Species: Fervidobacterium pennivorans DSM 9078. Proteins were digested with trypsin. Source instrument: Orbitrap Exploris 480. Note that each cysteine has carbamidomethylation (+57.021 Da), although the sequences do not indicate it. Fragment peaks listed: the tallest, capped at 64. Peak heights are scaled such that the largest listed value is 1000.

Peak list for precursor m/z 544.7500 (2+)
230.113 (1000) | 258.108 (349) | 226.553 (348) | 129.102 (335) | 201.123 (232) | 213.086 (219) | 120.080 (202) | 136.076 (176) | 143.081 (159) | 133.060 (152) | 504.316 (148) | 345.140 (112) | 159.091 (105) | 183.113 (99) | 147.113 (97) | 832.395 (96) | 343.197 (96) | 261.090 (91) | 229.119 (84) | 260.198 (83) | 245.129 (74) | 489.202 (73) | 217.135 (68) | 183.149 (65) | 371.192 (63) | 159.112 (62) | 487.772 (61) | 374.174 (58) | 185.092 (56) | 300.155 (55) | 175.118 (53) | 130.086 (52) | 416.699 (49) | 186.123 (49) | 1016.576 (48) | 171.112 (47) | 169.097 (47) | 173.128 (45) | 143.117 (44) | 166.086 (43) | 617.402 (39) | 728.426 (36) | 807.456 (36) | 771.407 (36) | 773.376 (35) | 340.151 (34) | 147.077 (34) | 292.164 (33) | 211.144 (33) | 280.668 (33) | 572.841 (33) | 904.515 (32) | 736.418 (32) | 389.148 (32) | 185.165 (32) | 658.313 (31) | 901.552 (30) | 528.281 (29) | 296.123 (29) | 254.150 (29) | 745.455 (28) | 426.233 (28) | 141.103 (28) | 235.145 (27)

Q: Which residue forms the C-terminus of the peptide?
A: That is asparagine (N).

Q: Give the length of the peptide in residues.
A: The peptide is 10 residues long.

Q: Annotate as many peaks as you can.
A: 133.060 -> y1; 230.113 -> y2; 345.140 -> y3; 143.081 -> b2; 258.108 -> b3; 371.192 -> b4; 213.086 -> y2-NH3; 343.197 -> a4; 300.155 -> internal-ADL; 374.174 -> internal-LME; 489.202 -> internal-DLME

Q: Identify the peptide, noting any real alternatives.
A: AADLMELDPN, 0.99

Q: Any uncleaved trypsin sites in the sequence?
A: Zero missed sites.